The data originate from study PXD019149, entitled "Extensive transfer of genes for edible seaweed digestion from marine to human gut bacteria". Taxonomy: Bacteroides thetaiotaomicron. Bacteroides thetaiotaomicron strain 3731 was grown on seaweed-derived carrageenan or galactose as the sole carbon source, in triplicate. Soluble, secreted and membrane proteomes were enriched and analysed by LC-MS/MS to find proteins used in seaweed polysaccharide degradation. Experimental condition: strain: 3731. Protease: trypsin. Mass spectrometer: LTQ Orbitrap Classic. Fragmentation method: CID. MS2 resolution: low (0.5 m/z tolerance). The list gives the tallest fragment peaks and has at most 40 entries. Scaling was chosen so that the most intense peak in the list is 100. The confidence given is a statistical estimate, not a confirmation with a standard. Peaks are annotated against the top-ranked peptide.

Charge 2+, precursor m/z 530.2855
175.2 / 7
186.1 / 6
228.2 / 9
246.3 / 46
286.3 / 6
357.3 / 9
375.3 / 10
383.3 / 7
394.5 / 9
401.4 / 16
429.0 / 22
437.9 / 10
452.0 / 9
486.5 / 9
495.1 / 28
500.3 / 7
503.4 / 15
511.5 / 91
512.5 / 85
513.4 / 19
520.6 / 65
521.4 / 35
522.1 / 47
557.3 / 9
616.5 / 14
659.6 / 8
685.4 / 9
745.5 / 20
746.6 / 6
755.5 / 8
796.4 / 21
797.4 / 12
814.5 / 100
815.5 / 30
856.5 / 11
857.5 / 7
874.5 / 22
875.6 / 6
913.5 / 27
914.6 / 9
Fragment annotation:
b7: 814.5
y2: 246.3
b7 M+1: 815.5
y8 2+: 495.1
b8: 913.5
y7: 874.5
y7-H2O 2+: 429.0
b7-H2O: 796.4
y6: 745.5
y4: 503.4
y5: 616.5
y7-H2O: 856.5
y3: 375.3
y7 2+: 437.9
y3-H2O: 357.3
b5: 557.3
b8 M+1: 914.6
b6: 685.4
y2-H2O: 228.2
y7 M+1: 875.6
y6 M+1: 746.6
b2: 186.1
Proposed peptide: ANEELKEVK
Match confidence: 99%
Could also be: nothing close
Elemental formula: C45H78N12O17 | Mass error: -4.1 ppm | Backbone bonds with an ion: 8 of 8 | Source protein: N5-carboxyaminoimidazole ribonucleotide mutase (purE, A0A679HST8) | Location: 157-165 | Species: Bacteroides thetaiotaomicron | Measured neutral mass: 1058.556 Da